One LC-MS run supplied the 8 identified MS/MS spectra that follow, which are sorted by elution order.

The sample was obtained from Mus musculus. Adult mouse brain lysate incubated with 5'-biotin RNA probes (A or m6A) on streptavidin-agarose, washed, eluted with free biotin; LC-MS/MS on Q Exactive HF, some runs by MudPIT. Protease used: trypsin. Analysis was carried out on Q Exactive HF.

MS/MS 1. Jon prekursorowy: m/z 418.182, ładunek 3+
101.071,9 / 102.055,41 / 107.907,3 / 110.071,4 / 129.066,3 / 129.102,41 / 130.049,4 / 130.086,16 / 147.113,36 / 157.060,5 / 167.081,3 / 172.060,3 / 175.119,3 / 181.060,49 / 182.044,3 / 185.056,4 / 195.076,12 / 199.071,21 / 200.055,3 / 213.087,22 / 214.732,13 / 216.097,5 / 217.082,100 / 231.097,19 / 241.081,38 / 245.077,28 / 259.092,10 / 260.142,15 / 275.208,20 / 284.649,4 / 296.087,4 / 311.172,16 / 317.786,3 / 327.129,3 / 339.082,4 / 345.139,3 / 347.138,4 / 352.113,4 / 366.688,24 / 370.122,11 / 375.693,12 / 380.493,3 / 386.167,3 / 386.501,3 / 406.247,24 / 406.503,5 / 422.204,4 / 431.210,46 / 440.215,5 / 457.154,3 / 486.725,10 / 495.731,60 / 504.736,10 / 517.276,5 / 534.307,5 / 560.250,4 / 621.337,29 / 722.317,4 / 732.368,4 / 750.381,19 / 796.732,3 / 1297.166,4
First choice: DEEEESQMKK (confidence 0.99)
Identified fragments: 147.11 -> y1, 275.21 -> y2, 406.25 -> y3, 534.31 -> y4, 621.34 -> y5, 311.17 -> y5(2+), 750.38 -> y6, 375.69 -> y6(2+), 440.22 -> y7(2+), 504.74 -> y8(2+), 245.08 -> b2, 129.10 -> y1-H2O, 130.09 -> y1-NH3, 517.28 -> y4-NH3, 732.37 -> y6-H2O, 366.69 -> y6-H2O(2+), 431.21 -> y7-H2O(2+), 495.73 -> y8-H2O(2+), 560.25 -> y9-H2O(2+), 217.08 -> a2, 216.10 -> internal SQ, 231.10 -> internal EE-CO, 241.08 -> internal EE-H2O, 259.09 -> internal EE, 260.14 -> internal MK, 327.13 -> internal ESQ-H2O, 345.14 -> internal ESQ, 347.14 -> internal SQM, 101.07 -> imm Q, 102.06 -> imm E

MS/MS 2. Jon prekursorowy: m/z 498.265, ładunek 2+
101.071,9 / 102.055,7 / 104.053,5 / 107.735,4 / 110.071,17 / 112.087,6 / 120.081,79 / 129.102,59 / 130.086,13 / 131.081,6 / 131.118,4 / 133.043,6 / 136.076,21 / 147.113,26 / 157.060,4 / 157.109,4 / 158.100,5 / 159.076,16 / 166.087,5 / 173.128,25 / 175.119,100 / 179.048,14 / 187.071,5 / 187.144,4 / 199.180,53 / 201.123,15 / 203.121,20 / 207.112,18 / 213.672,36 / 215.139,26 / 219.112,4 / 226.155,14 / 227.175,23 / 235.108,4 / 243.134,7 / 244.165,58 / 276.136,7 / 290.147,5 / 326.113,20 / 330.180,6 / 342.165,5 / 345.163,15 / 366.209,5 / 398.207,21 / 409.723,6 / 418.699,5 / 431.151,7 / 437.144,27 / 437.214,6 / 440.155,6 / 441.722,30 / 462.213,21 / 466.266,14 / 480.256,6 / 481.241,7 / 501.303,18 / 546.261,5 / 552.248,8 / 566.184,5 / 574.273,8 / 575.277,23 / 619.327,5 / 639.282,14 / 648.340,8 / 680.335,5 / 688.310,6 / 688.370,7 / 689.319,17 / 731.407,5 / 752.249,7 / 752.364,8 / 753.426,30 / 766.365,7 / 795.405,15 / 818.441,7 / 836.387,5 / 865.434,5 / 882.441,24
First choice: LSFM[+15.9949]KEPK (confidence 0.99)
Identified fragments: 147.11 -> y1, 244.17 -> y2, 501.30 -> y4, 648.34 -> y5, 795.41 -> y6, 398.21 -> y6(2+), 882.44 -> y7, 441.72 -> y7(2+), 201.12 -> b2, 752.36 -> b6, 129.10 -> y1-H2O, 130.09 -> y1-NH3, 226.16 -> y2-H2O, 731.41 -> y6-CH4SO, 366.21 -> y6-CH4SO(2+), 818.44 -> y7-CH4SO, 409.72 -> y7-CH4SO(2+), 330.18 -> b3-H2O, 688.37 -> b6-CH4SO, 173.13 -> a2, 466.27 -> parent-CH4SO(2+), 552.25 -> internal FM[+15.9949]KE, 102.06 -> imm E, 104.05 -> imm M, 120.08 -> imm F

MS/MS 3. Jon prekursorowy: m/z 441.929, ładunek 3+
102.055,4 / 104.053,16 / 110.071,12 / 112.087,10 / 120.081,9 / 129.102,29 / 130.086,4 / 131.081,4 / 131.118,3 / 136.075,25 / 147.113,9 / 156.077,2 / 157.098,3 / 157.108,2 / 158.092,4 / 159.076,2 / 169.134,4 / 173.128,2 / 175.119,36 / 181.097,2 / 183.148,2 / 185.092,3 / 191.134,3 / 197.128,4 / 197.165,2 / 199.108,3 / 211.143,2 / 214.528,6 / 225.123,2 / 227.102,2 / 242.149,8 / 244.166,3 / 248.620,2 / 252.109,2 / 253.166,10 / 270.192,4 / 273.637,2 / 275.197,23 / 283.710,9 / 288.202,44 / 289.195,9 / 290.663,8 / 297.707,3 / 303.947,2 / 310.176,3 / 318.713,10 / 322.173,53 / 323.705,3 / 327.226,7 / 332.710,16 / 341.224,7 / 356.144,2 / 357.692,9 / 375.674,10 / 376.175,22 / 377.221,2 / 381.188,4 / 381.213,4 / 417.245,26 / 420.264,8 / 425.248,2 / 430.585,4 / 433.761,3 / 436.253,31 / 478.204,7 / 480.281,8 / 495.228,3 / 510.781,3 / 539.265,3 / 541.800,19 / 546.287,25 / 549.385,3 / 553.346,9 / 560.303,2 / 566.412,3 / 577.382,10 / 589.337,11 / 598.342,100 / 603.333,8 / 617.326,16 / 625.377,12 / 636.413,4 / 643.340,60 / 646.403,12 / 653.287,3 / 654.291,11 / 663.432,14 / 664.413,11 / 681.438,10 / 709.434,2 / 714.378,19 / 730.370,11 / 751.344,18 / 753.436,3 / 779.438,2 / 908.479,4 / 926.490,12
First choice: KLRPVSPEEIR (confidence 0.99)
Identified fragments: 175.12 -> y1, 288.20 -> y2, 417.25 -> y3, 546.29 -> y4, 643.34 -> y5, 322.17 -> y5(2+), 730.37 -> y6, 926.49 -> y8, 541.80 -> y9(2+), 598.34 -> y10(2+), 297.71 -> b5(2+), 681.44 -> b6, 341.22 -> b6(2+), 157.11 -> y1-H2O, 158.09 -> y1-NH3, 270.19 -> y2-H2O, 908.48 -> y8-H2O, 589.34 -> y10-H2O(2+), 191.13 -> b3-NH3(2+), 577.38 -> b5-NH3, 289.20 -> b5-NH3(2+), 663.43 -> b6-H2O, 664.41 -> b6-NH3, 332.71 -> b6-NH3(2+), 436.25 -> parent-NH3(3+), 157.10 -> internal SP-CO, 169.13 -> internal PV-CO, 185.09 -> internal SP, 197.13 -> internal PV, 199.11 -> internal PE-CO, 227.10 -> internal PE, 356.14 -> internal PEE, 381.21 -> internal PVSP, 102.06 -> imm E, 112.09 -> imm R-NH3

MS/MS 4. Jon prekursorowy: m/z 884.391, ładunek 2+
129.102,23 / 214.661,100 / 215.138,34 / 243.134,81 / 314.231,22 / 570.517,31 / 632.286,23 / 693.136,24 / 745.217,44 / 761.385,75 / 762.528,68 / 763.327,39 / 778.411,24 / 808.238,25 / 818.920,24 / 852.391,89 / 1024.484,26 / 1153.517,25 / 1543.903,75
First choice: LEEDQEDMNELM[+15.9949]KK (confidence 0.85) or something unlisted (confidence 0.15)
Identified fragments: 778.41 -> y6, 1024.48 -> y8, 1153.52 -> y9, 763.33 -> y12(2+), 243.13 -> b2, 129.10 -> y1-H2O, 761.39 -> y6-NH3, 632.29 -> y10-H2O(2+), 215.14 -> a2, 852.39 -> parent-CH4SO(2+)

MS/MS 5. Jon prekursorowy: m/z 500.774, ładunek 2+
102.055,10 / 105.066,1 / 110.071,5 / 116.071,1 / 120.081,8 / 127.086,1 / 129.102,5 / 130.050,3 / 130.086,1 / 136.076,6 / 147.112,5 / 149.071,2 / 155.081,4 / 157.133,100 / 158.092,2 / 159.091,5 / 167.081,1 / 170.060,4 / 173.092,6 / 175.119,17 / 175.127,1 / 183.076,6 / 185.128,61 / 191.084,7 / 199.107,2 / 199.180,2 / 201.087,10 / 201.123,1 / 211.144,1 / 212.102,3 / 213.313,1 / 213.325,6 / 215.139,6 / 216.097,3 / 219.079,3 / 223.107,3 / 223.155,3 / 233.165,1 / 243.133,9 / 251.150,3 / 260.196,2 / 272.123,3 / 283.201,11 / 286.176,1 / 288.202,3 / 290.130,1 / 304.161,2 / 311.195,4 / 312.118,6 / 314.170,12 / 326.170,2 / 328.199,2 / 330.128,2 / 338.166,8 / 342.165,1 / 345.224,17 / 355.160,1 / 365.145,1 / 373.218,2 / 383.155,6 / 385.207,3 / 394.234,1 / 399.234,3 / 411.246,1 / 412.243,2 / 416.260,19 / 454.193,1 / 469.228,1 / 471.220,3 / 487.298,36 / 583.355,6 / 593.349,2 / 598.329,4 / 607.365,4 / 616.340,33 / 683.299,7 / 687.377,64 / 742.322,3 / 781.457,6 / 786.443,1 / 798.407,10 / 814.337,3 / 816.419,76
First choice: ALEAEAAGLR (confidence 0.99)
Identified fragments: 175.12 -> y1, 288.20 -> y2, 345.22 -> y3, 416.26 -> y4, 487.30 -> y5, 616.34 -> y6, 687.38 -> y7, 816.42 -> y8, 185.13 -> b2, 314.17 -> b3, 385.21 -> b4, 158.09 -> y1-NH3, 328.20 -> y3-NH3, 399.23 -> y4-NH3, 598.33 -> y6-H2O, 798.41 -> y8-H2O, 157.13 -> a2, 286.18 -> a3, 173.09 -> internal EA-CO, 183.08 -> internal EA-H2O, 201.09 -> internal EA, 215.14 -> internal LE-CO, 243.13 -> internal LE, 272.12 -> internal AEA, 312.12 -> internal EAE-H2O, 330.13 -> internal EAE, 102.06 -> imm E

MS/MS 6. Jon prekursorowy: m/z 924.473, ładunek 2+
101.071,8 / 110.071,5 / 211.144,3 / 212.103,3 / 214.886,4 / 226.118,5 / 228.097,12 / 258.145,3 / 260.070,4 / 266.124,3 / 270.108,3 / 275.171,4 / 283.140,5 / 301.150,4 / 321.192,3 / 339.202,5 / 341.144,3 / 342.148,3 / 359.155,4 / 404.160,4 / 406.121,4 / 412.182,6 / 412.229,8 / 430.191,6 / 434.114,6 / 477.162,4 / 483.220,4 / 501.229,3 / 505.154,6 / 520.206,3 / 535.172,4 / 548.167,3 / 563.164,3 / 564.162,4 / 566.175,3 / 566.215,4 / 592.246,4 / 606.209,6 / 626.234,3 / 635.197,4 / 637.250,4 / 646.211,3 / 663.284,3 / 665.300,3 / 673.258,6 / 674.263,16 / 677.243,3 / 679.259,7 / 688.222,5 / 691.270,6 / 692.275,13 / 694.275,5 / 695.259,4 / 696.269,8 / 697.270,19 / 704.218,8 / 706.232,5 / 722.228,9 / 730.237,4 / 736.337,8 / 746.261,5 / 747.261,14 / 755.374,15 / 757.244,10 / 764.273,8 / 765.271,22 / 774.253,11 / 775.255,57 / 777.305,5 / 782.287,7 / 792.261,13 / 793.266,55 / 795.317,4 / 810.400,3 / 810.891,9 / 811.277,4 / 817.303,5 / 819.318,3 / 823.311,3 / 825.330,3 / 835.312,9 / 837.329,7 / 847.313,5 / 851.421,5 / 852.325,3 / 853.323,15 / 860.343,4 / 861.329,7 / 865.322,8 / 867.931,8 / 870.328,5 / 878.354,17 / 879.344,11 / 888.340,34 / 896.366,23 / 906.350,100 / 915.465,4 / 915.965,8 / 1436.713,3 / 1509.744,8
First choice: LPQPSDQHFTSVVHQK (confidence 0.90)
Identified fragments: 275.17 -> y2, 412.23 -> y3, 1509.74 -> y13, 755.37 -> y13(2+), 867.93 -> y15(2+), 211.14 -> b2, 339.20 -> b3, 1436.71 -> b13, 851.42 -> b15(2+), 258.15 -> y2-NH3, 810.40 -> y14-H2O(2+), 810.89 -> y14-NH3(2+), 321.19 -> b3-H2O, 915.47 -> parent-H2O(2+), 915.97 -> parent-NH3(2+), 101.07 -> imm Q, 110.07 -> imm H

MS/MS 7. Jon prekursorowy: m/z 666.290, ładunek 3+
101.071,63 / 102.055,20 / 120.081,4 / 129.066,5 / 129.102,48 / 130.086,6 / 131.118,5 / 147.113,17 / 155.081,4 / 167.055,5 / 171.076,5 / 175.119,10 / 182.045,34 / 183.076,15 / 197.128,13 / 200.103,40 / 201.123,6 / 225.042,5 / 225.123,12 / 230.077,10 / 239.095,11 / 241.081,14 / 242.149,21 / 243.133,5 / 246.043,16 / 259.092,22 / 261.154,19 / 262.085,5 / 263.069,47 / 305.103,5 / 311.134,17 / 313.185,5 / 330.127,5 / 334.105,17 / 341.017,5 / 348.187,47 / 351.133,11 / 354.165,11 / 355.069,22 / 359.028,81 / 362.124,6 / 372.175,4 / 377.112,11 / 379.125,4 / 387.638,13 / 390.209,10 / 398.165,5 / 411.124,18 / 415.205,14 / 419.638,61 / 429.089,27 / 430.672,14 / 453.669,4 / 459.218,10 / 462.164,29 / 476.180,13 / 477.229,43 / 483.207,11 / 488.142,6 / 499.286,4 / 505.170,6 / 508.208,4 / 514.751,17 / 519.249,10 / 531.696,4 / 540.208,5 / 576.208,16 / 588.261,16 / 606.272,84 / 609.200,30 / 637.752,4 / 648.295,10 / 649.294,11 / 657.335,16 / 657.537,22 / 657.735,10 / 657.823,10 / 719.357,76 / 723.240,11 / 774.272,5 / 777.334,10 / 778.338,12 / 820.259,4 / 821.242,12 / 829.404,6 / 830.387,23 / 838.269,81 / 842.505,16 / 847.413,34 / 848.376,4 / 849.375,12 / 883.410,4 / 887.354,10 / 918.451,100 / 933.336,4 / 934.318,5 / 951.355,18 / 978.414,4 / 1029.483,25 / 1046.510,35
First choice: DM[+15.9949]AQM[+15.9949]NDLQAQIEESNK (confidence 0.99)
Identified fragments: 147.11 -> y1, 261.15 -> y2, 348.19 -> y3, 477.23 -> y4, 606.27 -> y5, 719.36 -> y6, 847.41 -> y7, 918.45 -> y8, 1046.51 -> y9, 263.07 -> b2, 334.11 -> b3, 462.16 -> b4, 609.20 -> b5, 723.24 -> b6, 838.27 -> b7, 951.36 -> b8, 129.10 -> y1-H2O, 130.09 -> y1-NH3, 459.22 -> y4-H2O, 588.26 -> y5-H2O, 829.40 -> y7-H2O, 830.39 -> y7-NH3, 415.21 -> y7-H2O(2+), 1029.48 -> y9-NH3, 514.75 -> y9-H2O(2+), 398.17 -> b4-CH4SO, 774.27 -> b7-CH4SO, 820.26 -> b7-H2O, 821.24 -> b7-NH3, 887.35 -> b8-CH4SO, 933.34 -> b8-H2O, 934.32 -> b8-NH3, 200.10 -> internal AQ, 225.12 -> internal IE-H2O, 230.08 -> internal ND, 241.08 -> internal EE-H2O, 242.15 -> internal LQ, 243.13 -> internal IE, 259.09 -> internal EE, 262.09 -> internal M[+15.9949]N, 313.19 -> internal LQA, 354.17 -> internal IEE-H2O, 372.18 -> internal IEE, 377.11 -> internal M[+15.9949]ND, 505.17 -> internal QM[+15.9949]ND, 101.07 -> imm Q, 102.06 -> imm E

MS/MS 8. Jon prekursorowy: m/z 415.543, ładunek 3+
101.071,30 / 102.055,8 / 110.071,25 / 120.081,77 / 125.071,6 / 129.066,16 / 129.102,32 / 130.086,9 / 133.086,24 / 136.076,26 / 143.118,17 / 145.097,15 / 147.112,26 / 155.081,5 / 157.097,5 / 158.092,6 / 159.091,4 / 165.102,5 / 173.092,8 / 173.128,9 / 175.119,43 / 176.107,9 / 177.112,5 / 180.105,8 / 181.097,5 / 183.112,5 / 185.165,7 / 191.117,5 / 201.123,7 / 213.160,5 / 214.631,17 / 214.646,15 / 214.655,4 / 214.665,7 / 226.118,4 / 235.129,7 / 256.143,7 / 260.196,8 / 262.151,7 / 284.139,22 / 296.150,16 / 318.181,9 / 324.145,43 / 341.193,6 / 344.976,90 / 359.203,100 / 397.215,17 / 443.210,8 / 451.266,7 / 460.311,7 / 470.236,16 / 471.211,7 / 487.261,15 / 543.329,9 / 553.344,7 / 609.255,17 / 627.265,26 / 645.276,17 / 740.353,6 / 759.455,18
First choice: HWFSSLQPSR (confidence 0.99)
Identified fragments: 175.12 -> y1, 262.15 -> y2, 359.20 -> y3, 180.11 -> y3(2+), 487.26 -> y4, 324.15 -> b2, 471.21 -> b3, 645.28 -> b5, 158.09 -> y1-NH3, 341.19 -> y3-H2O, 470.24 -> y4-NH3, 235.13 -> y4-H2O(2+), 627.27 -> b5-H2O, 740.35 -> b6-H2O, 296.15 -> a2, 173.13 -> internal SL-CO, 183.11 -> internal SL-H2O, 201.12 -> internal SL, 226.12 -> internal QP, 101.07 -> imm Q, 110.07 -> imm H, 120.08 -> imm F, 159.09 -> imm W